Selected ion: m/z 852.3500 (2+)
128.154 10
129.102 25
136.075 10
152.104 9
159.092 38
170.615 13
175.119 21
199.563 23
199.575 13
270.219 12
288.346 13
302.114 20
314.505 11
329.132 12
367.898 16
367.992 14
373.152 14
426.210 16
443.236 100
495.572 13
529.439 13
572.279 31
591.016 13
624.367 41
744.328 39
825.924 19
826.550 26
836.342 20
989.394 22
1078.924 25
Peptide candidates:
1. WDAQNTEDGDEPGNR	highly likely
Modified residues: none; Monoisotopic mass: 1702.6819 Da; Backbone bonds with an ion: 6 of 14; Organism: Schistosoma mansoni; Observed mass: 1702.685 Da
Fragment ions:
  175.119 y1+
  443.236 y4+
  572.279 y5+
  744.328 y7+
  302.114 b2+
  373.152 b3+
  426.210 y4-NH3+
  159.092 immonium W

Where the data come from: The specimen is from Schistosoma mansoni. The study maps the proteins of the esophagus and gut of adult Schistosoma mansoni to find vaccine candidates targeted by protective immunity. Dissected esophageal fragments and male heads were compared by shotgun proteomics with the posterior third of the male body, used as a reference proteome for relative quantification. Sample details: material: esophageal fragment; time: adult, 45 days after mouse infection. The proteins were cleaved with trypsin.